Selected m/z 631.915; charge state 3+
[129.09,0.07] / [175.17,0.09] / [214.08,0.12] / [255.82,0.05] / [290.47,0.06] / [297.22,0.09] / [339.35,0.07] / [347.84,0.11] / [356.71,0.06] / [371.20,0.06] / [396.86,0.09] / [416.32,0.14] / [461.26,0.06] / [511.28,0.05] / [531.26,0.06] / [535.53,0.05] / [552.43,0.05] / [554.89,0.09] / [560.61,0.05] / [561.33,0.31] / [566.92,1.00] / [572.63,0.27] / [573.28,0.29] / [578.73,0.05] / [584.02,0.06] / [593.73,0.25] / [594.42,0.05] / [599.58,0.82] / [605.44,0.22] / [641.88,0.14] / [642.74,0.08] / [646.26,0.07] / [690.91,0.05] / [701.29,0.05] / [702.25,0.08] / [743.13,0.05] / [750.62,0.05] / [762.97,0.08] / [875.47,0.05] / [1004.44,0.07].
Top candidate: RGT[Phospho]GRS[Phospho]DENDDDLQR 99%
Molecular formula: C65H110N26O36P2; Monoisotopic mass: 1892.7051 Da; Protein match: Epsin-1 (ENT1, Q12518); Stretches of unproven order: R1-G2, T3-D7, L13-Q14
Peak labels:
a1 129.09
y1 175.17
b2 214.08
b5-98(2+) 255.82
b3-98 297.22
b6-98(2+) 339.35
b7-98(2+) 396.86
y3 416.32
b8-98(2+) 461.26
y4 531.26
y13(3+) 561.33
b9(2+) 566.92
p-98(3+) 599.58
y5 646.26
b12-98(2+) 690.91
y12-98(2+) 701.29
y7 875.47
y8 1004.44

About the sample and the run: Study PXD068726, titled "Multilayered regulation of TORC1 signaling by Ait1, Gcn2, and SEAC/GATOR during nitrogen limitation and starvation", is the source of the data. The biological source of the sample is Saccharomyces cerevisiae. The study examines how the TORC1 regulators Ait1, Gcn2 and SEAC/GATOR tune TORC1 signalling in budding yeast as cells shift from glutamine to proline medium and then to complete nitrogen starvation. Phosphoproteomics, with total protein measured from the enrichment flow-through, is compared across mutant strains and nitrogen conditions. Proteolysis: trypsin. Instrument used: Orbitrap Fusion Lumos. MS2 resolution: low (0.5 m/z tolerance).